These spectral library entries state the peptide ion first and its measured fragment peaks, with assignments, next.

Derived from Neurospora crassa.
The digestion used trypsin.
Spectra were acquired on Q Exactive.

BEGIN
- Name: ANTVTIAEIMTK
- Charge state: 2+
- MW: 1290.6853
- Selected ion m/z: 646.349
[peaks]
120.081=19, 129.103=26 <y1-H2O>, 130.087=14 <y1-NH3>, 141.066=23, 147.113=29 <y1>, 169.061=31 <b2-NH3>,
170.093=17, 173.129=32 <internal-TV-CO>, 175.120=16, 186.088=70 <b2>, 187.145=16 <internal-TI-CO>, 199.181=42,
201.087=17 <internal-AE>, 201.123=21 <internal-TV>, 215.141=21 <internal-TI>, 216.098=18 <internal-NT>, 217.135=16, 227.176=28,
248.161=43 <y2>, 252.098=18, 269.125=100 <b3-H2O>, 286.177=17 <internal-TIA>, 287.136=52 <b3>, 297.157=19,
314.173=43 <internal-IAE>, 323.172=18, 340.199=19, 368.194=14 <b4-H2O>, 379.202=58 <y3>, 415.218=32 <internal-TIAE>,
492.286=38 <y4>, 621.326=15 <y5>, 692.365=54 <y6>, 805.452=21 <y7>, 862.436=13, 863.445=22,
906.503=43 <y8>, 907.492=15, 1005.556=13 <y9>, 1063.567=19
END
Probability: 0.99

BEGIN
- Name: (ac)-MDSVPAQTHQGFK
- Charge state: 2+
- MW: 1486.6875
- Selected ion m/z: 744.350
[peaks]
101.072=38 <imm Q>, 110.072=34 <imm H>, 115.087=15, 129.103=74 <y1-H2O>, 141.103=33 <internal-PA-CO>, 146.064=24 <a1>,
147.113=26 <y1>, 155.118=15, 169.098=25 <internal-PA>, 174.059=87 <b1>, 175.073=20, 175.119=45,
183.149=14, 185.057=28, 215.139=17, 226.120=29, 230.078=35, 235.120=26,
289.086=59 <b2>, 297.155=31 <internal-PAQ>, 301.115=25, 326.171=19, 348.123=27 <a3>, 358.107=96 <b3-H2O>,
368.192=17, 376.119=28 <b3>, 479.264=16 <y4>, 507.266=37 <y9++>, 515.285=36, 616.317=22 <y5>,
642.314=14, 661.364=23, 663.324=27 <internal-PAQTHQ>, 861.435=15, 867.411=19, 916.461=14 <y8>,
925.461=21, 927.478=32, 928.469=14, 1013.519=100 <y9>
END
Probability: 0.99